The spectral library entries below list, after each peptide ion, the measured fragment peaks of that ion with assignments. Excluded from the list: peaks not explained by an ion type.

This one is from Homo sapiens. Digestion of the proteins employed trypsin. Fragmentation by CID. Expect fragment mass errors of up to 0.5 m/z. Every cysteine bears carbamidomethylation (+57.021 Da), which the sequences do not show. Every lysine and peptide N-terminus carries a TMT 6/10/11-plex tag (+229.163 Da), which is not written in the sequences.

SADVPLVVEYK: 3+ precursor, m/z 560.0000
m/z = 350.25 int = 7 annotation = b5++, m/z = 376.34 int = 56 annotation = y1, m/z = 377.36 int = 6 annotation = y1 13C, m/z = 384.31 int = 12 annotation = y4++, m/z = 406.82 int = 13 annotation = b6++, m/z = 447.21 int = 2 annotation = b7-H2O++, m/z = 456.40 int = 100 annotation = b7++, m/z = 505.99 int = 86 annotation = b8++
m/z = 539.26 int = 66 annotation = y2, m/z = 540.29 int = 13 annotation = y2 13C, m/z = 570.47 int = 34 annotation = b9++, m/z = 574.29 int = 2 annotation = a4, m/z = 602.17 int = 11 annotation = b4, m/z = 603.32 int = 3 annotation = b4 13C, m/z = 651.97 int = 32 annotation = b10++, m/z = 668.35 int = 32 annotation = y3
m/z = 669.41 int = 8 annotation = y3 13C, m/z = 767.30 int = 13 annotation = y4, m/z = 768.37 int = 3 annotation = y4 13C, m/z = 812.37 int = 18 annotation = b6, m/z = 813.48 int = 5 annotation = b6 13C, m/z = 911.52 int = 21 annotation = b7, m/z = 912.68 int = 5 annotation = b7 13C
Posterior probability: 99%